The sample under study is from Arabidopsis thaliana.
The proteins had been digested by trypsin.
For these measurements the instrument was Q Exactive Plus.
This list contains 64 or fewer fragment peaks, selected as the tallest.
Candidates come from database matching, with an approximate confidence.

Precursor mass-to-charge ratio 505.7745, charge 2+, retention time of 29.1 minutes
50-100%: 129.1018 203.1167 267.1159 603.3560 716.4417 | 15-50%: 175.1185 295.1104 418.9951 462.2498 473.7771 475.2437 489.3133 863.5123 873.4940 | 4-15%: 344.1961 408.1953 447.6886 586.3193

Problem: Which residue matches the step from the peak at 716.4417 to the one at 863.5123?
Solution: For a gap of 147.0706, the match is phenylalanine (F), with residue mass 147.0684.

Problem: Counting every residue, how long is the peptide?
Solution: It has 8 residues.

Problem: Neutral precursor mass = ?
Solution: Multiplying (m/z − 1.00728) by 2 gives a neutral mass of 1009.534 Da.

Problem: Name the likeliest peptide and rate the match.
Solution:
1. M[Oxidation]FINSVKR	99%

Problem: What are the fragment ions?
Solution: 175.12 = y1 +R; 489.31 = y4 +SVK; 603.36 = y5 +N; 716.44 = y6 +I; 863.51 = y7 +F; 295.11 = b2 +M[Oxidation]F; 408.20 = b3 +I; 344.20 = b3-CH4SO; 267.12 = a2; 473.78 = p-CH4SO^2+

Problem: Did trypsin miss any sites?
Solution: 1, on the C-terminal side of K7.